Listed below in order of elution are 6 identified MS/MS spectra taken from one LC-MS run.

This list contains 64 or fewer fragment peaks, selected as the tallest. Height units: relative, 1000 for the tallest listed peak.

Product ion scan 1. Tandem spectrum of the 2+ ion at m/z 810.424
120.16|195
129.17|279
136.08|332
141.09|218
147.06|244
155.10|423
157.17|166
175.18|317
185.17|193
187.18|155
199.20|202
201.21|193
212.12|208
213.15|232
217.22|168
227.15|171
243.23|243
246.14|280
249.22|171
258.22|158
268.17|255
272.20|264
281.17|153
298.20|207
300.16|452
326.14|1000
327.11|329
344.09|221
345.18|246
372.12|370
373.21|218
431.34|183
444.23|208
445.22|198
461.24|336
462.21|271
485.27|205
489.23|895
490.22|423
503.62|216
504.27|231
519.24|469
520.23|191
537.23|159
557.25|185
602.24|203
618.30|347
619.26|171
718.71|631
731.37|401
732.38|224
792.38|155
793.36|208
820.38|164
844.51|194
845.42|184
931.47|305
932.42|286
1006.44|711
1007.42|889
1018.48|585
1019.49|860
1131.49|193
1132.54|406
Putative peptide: [Delta:H(2)C(2)]-AGGNYLSSLLVGSEAR, probability 90%
Peaks accounted for: 175.18 is y1, 246.14 is y2, 462.21 is y4, 519.24 is y5, 618.30 is y6, 731.37 is y7, 844.51 is y8, 931.47 is y9, 1018.48 is y10, 1131.49 is y11, 155.10 is b2, 212.12 is b3, 326.14 is b4, 489.23 is b5, 602.24 is b6, 157.17 is y1-18, 444.23 is y4-18, 298.20 is a4, 461.24 is a5, 136.08 is immonium Y, 520.23 is y5+i, 619.26 is y6+i, 732.38 is y7+i

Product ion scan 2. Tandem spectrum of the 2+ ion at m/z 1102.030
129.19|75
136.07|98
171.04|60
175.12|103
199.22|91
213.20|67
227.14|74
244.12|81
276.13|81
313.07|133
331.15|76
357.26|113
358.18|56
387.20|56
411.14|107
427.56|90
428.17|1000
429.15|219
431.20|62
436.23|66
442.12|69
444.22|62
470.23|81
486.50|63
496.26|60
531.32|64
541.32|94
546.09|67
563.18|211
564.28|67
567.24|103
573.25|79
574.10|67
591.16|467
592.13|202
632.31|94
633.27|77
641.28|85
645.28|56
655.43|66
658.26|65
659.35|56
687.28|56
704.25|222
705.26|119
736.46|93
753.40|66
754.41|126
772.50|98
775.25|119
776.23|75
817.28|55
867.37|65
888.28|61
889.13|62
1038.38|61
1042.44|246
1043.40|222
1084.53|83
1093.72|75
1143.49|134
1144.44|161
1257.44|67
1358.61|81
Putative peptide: [Delta:H(2)C(2)]-DGNDYLAATITPQHLMFNR, probability 90%
Peaks accounted for: 175.12 is y1, 436.23 is y3, 567.24 is y4, 817.28 is y6, 1042.44 is y8, 199.22 is b2, 313.07 is b3, 428.17 is b4, 591.16 is b5, 704.25 is b6, 775.25 is b7, 411.14 is b4-17, 573.25 is b5-18, 687.28 is b6-17, 1144.44 is b11-17, 171.04 is a2, 563.18 is a5, 1358.61 is a13, 1143.49 is y9 or b11-18, 136.07 is immonium Y, 429.15 is b4+i, 592.13 is b5+i, 705.26 is b6+i, 776.23 is b7+i

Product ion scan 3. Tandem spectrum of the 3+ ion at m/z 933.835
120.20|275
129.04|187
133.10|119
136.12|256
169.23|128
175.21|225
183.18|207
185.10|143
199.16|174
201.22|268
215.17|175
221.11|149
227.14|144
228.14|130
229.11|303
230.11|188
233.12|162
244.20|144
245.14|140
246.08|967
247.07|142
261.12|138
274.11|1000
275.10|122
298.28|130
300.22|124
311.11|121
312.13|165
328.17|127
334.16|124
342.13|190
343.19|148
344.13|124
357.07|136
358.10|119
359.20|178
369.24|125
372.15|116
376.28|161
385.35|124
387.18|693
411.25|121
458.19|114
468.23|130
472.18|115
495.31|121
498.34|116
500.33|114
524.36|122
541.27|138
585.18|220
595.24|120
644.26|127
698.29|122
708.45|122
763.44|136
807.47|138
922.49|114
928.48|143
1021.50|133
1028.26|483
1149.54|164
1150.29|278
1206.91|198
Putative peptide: C[Carbamidomethyl]LLLDEPTSALDIAHQVDVLALVHR picked at isotope +1, probability 99%
Peaks accounted for: 175.21 is y1, 312.13 is y2, 411.25 is y3, 524.36 is y4, 595.24 is y5, 298.28 is y5(2+), 708.45 is y6, 807.47 is y7, 922.49 is y8, 1021.50 is y9, 1028.26 is y19(2+), 1150.29 is y21(2+), 1206.91 is y22(2+), 274.11 is b2, 387.18 is b3, 500.33 is b4, 133.10 is a1, 246.08 is a2, 359.20 is a3

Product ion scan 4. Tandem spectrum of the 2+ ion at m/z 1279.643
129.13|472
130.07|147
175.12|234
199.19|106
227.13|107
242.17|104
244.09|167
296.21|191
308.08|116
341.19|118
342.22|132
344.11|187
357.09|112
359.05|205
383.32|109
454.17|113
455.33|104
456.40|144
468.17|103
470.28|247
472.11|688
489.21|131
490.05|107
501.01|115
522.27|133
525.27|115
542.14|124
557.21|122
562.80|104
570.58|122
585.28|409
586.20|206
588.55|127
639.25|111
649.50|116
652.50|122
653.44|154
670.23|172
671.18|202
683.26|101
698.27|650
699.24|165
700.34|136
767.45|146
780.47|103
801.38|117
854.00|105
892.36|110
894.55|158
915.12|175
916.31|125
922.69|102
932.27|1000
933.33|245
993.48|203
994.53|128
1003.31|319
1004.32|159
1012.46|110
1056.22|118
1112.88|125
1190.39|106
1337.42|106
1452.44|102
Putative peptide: LLKDDLPVVIDFWAPWC[Carbamidomethyl]GPC[Carbamidomethyl]R picked at isotope +1, probability 99%
Peaks accounted for: 175.12 is y1, 489.21 is y4, 932.27 is y7, 1003.31 is y8, 227.13 is b2, 470.28 is b4, 585.28 is b5, 698.27 is b6, 894.55 is b8, 993.48 is b9, 472.11 is y4-17, 199.19 is a2, 557.21 is a5, 670.23 is a6, 767.45 is a7, 586.20 is b5+i, 699.24 is b6+i, 933.33 is y7+i, 994.53 is b9+i, 1004.32 is y8+i

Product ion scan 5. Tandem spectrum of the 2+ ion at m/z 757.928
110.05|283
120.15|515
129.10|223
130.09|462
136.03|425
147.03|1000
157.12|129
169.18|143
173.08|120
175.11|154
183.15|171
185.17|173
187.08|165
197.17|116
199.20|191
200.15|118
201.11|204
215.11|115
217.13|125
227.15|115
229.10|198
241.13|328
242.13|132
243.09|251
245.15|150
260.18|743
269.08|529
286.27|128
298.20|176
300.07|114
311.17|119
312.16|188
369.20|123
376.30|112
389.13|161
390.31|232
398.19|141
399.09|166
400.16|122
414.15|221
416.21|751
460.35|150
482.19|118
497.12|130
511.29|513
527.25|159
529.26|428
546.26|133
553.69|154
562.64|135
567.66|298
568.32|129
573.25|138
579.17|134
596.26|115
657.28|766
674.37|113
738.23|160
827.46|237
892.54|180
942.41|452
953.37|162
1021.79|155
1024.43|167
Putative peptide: [Delta:H(2)C(2)]-ELFLQVADISLLQ, probability 85%
Peaks accounted for: 147.03 is y1, 260.18 is y2, 460.35 is y4, 573.25 is y5, 269.08 is b2, 416.21 is b3, 529.26 is b4, 657.28 is b5, 827.46 is b7, 942.41 is b8, 129.10 is y1-18, 243.09 is y2-17, 398.19 is b3-18, 511.29 is b4-18, 241.13 is a2, 120.15 is immonium F

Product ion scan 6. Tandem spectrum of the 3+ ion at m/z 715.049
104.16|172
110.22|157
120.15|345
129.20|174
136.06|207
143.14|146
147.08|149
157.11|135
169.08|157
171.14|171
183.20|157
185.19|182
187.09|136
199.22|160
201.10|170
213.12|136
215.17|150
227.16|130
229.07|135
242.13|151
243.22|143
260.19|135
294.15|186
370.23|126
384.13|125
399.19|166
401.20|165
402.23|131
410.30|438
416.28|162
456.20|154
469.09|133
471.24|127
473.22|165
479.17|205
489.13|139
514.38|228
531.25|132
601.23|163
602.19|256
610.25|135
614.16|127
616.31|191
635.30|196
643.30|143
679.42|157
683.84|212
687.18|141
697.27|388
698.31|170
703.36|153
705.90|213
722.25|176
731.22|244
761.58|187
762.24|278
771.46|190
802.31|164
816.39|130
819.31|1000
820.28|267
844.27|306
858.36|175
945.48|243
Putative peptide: [Delta:H(2)C(2)]-LM[Oxidation]EEEGILAGISSGAAVAAALK, probability 90%
Peaks accounted for: 147.08 is y1, 260.19 is y2, 402.23 is y4, 473.22 is y5, 771.46 is y9, 858.36 is y10, 945.48 is y11, 731.22 is b6, 844.27 is b7, 242.13 is y2-18, 456.20 is y5-17, 643.30 is y7 or b12(2+)

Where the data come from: The origin of the sample is Salmonella phage SPN3US. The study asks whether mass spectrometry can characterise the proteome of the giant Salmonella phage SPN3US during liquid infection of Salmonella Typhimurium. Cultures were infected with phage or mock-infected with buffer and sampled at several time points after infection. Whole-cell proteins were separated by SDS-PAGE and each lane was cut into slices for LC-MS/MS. Conditions of this sample: material: cells; medium: M9CA medium with glucose. The proteins had been digested by trypsin. Mass spectrometer: Orbitrap Fusion Lumos. Fragment masses are of low resolution, good to about 0.5 m/z.